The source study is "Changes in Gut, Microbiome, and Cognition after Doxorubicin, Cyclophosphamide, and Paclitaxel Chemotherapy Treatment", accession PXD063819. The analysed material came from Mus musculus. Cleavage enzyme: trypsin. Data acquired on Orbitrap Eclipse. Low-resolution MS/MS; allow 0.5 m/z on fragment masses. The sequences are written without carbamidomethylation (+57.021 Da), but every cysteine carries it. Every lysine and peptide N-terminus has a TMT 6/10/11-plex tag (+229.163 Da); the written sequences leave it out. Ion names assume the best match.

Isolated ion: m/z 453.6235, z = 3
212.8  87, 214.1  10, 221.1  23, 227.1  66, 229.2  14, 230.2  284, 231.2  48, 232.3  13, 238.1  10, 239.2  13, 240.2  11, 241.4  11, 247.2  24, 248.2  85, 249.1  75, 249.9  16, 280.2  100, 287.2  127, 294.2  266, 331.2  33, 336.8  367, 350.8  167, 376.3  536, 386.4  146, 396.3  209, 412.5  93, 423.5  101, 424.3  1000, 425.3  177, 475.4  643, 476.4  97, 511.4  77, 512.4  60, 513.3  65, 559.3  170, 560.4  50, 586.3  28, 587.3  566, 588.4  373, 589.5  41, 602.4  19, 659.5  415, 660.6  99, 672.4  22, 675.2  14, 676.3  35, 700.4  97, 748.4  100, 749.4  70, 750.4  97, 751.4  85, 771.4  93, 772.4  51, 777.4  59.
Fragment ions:
376.3 y1
475.4 y2
588.4 y3
659.5 y4
287.2 b1
424.3 b2
212.8 b2^2
587.3 b3
294.2 b3^2
700.4 b4
350.8 b4^2
771.4 b5
386.4 b5^2
396.3 a2
559.3 a3
425.3 b2 M+1
476.4 y2 M+1
589.5 y3 M+1
660.6 y4 M+1
Candidates, best first:
#1 GHYIAIVK - very high
PTMs: only the fixed ones; Chemical formula: C59[13C]8H109N13[15N]2O14; Bonds covered: 7 of 7; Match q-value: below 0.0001; Protein match: Ubiquitin carboxyl-terminal hydrolase 12 (Usp12, Q9D9M2); Taxon: Mus musculus; Measured neutral mass: 1357.849 Da; Order not fixed by the main ion series: none